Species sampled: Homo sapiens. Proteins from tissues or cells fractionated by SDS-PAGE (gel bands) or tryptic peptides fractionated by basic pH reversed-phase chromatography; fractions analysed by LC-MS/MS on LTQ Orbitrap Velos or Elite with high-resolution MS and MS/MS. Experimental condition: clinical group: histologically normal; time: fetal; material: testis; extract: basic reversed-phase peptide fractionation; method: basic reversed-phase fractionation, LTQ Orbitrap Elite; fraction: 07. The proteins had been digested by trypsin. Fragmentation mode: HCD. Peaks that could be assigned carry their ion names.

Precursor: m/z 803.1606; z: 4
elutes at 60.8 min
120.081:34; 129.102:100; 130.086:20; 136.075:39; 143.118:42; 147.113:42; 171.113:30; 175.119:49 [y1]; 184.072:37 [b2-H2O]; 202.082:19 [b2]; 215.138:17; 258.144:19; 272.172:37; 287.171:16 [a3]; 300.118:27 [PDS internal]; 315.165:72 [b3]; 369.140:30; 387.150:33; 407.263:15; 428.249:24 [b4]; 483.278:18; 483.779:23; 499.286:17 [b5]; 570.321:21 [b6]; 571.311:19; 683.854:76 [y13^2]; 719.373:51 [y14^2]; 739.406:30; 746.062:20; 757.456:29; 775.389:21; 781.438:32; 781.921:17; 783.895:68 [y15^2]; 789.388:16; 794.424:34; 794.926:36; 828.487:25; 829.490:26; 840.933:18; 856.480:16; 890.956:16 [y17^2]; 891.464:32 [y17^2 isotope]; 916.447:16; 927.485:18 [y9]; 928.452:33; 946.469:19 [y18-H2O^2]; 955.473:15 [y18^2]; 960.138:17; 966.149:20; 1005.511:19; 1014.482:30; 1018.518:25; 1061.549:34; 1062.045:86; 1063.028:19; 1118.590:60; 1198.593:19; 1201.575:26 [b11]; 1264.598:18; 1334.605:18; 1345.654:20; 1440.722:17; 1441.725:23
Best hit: [Carbamyl]-SALIAALC[Carbamidomethyl]DKDVETLEAPEGRPDSGVPSLR
Confidence in the match: 90%
Mods: carbamylation on the N-terminus and carbamidomethylation on C8; Calculated mass: 3208.6034 Da; Precursor mass error: +3.1 ppm; Share of listed intensity explained: 31%; Cleavages seen: 13 of 29; Organism: Homo sapiens; Precursor neutral mass: 3208.613 Da; Order taken from the database: S1-A2, L7-D11, T14-L15, P18-R21, P22-L29